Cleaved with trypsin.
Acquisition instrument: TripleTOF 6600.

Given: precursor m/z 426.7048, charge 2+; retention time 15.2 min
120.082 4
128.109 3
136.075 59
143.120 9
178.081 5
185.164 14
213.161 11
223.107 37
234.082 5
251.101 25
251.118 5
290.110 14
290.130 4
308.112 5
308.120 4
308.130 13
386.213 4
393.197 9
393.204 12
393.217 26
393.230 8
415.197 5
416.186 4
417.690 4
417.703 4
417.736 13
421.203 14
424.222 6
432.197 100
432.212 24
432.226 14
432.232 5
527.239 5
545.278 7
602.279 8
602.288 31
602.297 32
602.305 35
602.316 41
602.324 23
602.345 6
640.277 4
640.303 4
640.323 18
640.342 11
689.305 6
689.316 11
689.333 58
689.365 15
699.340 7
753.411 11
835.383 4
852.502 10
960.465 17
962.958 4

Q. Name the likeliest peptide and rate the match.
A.
  YSGIPC(+57.02)R - high

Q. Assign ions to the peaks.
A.
432.20: y_3
545.28: y_4
602.31: y_5
689.33: y_6
251.10: b_2
308.12: b_3
421.20: b_4
290.11: b_3-18
223.11: a_2
417.70: precursor-18^2
136.08: Y immonium

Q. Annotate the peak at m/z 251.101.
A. You are looking at b_2 at m/z 251.101, which corresponds to the first 2 residues (YS), charge 1+.

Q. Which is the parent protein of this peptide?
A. Transglutaminase-like domain-containing protein (T265_01200, A0A075AJ38), residues 236 to 242 (not unique: other genes encoding it, 1).

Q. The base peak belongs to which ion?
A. Ion y_3 is the peak at m/z 432.197: the last 3 residues (PCR), charge 1+.